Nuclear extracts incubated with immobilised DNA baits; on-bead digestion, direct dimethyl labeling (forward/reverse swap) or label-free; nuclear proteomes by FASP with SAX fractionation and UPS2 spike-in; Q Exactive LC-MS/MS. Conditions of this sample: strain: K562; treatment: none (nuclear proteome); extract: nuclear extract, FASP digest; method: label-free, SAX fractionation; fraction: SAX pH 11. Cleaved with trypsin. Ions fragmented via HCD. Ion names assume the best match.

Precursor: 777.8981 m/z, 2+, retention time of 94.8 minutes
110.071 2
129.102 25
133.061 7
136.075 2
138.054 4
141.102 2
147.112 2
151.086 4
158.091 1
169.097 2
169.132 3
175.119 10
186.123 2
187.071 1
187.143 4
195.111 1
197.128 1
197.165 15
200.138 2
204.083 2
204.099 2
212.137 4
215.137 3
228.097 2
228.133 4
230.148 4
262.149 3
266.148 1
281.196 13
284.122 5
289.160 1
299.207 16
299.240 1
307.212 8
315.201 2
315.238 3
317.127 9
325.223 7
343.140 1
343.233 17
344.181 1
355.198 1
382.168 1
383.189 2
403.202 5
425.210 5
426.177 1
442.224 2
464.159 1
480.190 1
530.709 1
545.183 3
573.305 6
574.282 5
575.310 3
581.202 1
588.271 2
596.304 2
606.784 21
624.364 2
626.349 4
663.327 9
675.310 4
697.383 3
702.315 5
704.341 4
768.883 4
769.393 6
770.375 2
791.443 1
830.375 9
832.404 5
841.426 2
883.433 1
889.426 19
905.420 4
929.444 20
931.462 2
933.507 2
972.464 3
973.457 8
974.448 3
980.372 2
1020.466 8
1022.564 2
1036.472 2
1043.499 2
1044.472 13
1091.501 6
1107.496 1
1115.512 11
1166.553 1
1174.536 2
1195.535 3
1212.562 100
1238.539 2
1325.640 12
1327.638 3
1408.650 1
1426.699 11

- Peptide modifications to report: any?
  Negative.

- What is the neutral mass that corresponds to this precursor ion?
  The expression (m/z − 1.00728) × 2 evaluates to 1553.782 Da.

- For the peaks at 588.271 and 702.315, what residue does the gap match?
  The two peaks differ by 114.044; this matches asparagine (N), residue mass 114.043.

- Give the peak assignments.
  y10	1212.562
y10(2+)	606.784
y7	929.444
b3	343.233
y8	1044.472
y11	1325.640
y12	1426.699
y9	1115.512
y1	175.119
y6	830.375
y11(2+)	663.327
b3-18	325.223
prec-17(2+)	769.393
y5	702.315
int(PAD)	284.122
y3	425.210
b2	230.148
prec-18(2+)	768.883
b2-18	212.137
b6	626.349
int(VQ)	228.133
int(TL-28)	187.143
a3	315.238
y10-17	1195.535
y2	262.149
int(TL)	215.137
int(PADV)	383.189
int(PA-28)	141.102
imm. Y	136.075
int(PA)	169.097
int(VQ-28)	200.138
y4	588.271
y1-17	158.091
int(AD)	187.071
int(TL-18)	197.128

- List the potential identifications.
  KTLPADVQNYYSR - 0.99

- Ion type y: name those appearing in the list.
  y1, y2, y3, y4, y5, y6, y7, y8, y9, y10, y11 and y12.

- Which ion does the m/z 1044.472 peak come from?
  That's y8 at m/z 1044.472, in other words the last 8 residues (DVQNYYSR), charge 1+.

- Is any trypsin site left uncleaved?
  The number of missed sites is 1: after K1.

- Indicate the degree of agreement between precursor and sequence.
  Calculated m/z 777.8992 implies an error of -1.4 ppm.